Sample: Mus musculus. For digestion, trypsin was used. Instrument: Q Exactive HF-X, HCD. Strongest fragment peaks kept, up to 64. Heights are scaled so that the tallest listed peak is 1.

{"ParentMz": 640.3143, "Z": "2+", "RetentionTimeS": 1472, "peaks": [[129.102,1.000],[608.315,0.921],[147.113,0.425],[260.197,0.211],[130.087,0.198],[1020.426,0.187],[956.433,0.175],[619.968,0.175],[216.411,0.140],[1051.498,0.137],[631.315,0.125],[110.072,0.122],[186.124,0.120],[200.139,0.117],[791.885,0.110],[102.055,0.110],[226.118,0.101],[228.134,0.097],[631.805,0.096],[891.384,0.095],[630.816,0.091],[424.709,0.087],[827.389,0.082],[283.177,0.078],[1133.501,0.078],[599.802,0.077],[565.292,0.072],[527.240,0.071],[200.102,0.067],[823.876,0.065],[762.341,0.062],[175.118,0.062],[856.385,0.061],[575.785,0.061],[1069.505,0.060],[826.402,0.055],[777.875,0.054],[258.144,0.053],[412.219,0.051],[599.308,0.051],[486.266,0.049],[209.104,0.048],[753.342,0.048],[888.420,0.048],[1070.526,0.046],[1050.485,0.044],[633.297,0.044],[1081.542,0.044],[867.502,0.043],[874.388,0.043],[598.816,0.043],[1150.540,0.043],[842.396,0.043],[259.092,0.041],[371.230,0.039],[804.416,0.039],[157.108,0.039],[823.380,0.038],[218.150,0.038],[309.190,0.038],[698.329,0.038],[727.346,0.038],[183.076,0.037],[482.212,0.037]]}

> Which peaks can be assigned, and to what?
y1 = 147.113 | y2 = 260.197 | b4 = 486.266 | b5 = 633.297 | b6 = 762.341 | b7 = 891.384 | b8 = 1020.426 | b9 = 1133.501 | y1-18 = 129.102 | y1-17 = 130.087 | y3-18 = 371.230 | b7-64 = 827.389 | b8-64 = 956.433 | b9-64 = 1069.505 | p-64^2 = 608.315 | p-18^2 = 631.315 | p-17^2 = 631.805 | imm E = 102.055

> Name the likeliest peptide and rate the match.
1) RISEM(ox)EEELK (0.99)

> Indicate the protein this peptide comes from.
Protein phosphatase 1 regulatory subunit 12A (Ppp1r12a, Q9DBR7), residues 992 to 1001.

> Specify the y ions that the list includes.
y1 and y2.

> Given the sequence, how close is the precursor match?
Calc. m/z 640.3136, error +1.2 ppm.